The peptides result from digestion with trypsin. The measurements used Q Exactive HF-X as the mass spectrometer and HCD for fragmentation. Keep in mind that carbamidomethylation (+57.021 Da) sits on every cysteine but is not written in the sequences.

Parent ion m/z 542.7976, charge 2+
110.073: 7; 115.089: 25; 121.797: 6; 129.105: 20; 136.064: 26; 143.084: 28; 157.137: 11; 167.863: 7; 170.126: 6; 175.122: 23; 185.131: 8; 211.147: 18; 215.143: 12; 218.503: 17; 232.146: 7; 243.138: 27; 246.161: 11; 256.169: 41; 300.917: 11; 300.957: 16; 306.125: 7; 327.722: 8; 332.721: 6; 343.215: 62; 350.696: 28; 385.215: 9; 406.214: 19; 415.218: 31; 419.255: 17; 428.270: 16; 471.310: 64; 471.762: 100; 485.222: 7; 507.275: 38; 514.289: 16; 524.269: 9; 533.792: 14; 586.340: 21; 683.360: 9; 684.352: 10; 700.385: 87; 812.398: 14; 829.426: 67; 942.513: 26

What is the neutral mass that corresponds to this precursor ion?
1083.581 Da. Working: subtract the proton mass 1.00728 from the m/z, then multiply by 2.

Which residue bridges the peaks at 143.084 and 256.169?
Difference 113.085, in line with leucine or isoleucine (L/I) (residue mass 113.084).

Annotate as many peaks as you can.
a2 (115.089) | b2 (143.084) | int AL-CO (157.137) | y1 (175.122) | int AL (185.131) | int LE-CO (215.143) | int LE (243.138) | y2 (246.161) | b3 (256.169) | y3 (343.215) | y6++ (350.696) | b4 (385.215) | y7-H2O++ (406.214) | y7++ (415.218) | y4 (471.310) | y8++ (471.762) | y9++ (507.275) | prec-H2O++ (533.792) | y5 (586.340) | y6-NH3 (683.360) | y6 (700.385) | y7-NH3 (812.398) | y7 (829.426) | y8 (942.513)

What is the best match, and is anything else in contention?
AALENDKPAR
Posterior probability: 0.99
Alternative assignments: none

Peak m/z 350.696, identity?
m/z 350.696 is labelled y6++, which refers to the last 6 residues (NDKPAR), charge 2+.